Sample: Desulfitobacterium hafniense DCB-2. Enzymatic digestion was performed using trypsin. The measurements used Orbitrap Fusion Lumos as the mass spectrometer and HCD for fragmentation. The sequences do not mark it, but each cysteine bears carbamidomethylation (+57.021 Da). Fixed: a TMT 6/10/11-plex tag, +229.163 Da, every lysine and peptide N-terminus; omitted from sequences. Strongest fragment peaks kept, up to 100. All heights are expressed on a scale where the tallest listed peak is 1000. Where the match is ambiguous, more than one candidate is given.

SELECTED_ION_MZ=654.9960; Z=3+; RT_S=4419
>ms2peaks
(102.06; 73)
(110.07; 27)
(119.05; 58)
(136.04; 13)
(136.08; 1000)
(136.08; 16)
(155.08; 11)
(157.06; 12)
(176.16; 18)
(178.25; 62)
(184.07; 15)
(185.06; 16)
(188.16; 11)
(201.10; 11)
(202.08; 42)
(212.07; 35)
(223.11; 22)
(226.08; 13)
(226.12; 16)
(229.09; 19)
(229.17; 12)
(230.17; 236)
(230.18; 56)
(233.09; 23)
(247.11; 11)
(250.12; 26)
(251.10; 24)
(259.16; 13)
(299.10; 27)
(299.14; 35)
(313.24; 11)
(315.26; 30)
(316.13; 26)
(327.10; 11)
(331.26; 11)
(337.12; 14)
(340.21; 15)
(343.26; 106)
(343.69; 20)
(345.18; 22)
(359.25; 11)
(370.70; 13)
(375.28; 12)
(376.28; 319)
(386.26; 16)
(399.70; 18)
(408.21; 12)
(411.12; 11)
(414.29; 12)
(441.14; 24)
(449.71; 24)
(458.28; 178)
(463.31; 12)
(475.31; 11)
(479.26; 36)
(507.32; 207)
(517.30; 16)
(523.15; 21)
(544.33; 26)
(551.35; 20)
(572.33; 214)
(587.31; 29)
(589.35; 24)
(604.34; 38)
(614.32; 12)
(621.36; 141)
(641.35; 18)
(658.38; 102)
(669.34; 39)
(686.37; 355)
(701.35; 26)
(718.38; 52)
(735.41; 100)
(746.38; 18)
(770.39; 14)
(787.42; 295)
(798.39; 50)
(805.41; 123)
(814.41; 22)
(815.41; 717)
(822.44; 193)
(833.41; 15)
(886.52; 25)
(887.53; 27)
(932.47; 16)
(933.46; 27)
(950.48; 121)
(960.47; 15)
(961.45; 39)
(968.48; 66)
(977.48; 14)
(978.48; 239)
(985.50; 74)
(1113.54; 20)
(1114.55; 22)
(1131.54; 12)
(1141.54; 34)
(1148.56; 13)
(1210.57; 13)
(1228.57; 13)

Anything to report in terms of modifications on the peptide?
No.

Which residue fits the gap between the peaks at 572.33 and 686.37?
Delta = 114.04; match: asparagine (N) (residue mass 114.04).

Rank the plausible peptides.
1) IDNNEYYSNNMK, 99%

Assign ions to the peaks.
136.08: Y immonium
815.41: b_5
686.37: b_4
376.28: y_1
787.42: a_5
978.48: b_6
230.17: tag ion
572.33: b_3
507.32: y_2
822.44: y_5
458.28: b_2
621.36: y_3
805.41: y_5-17
950.48: a_6
343.26: b_1
658.38: a_4
735.41: y_4
985.50: y_6
102.06: E immonium
968.48: y_6-17
718.38: y_4-17
798.39: b_5-17
202.08: internal-SN
961.45: b_6-17
669.34: b_4-17
604.34: y_3-17
1141.54: b_7
315.26: a_1
316.13: internal-SNN
544.33: a_3
251.10: internal-YS
233.09: internal-YS-18
1114.55: a_7 M+1
223.11: internal-YS-28
1113.54: a_7
229.09: internal-NN
960.47: b_6-18
184.07: internal-SN-18
1210.57: b_8-18
1148.56: y_7
1228.57: b_8
1131.54: y_7-17
359.25: y_1-17
201.10: internal-NN-28

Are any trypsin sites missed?
None were missed.

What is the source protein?
Uncharacterized protein (Dhaf_3720, B8FRH6), residues 104 to 115.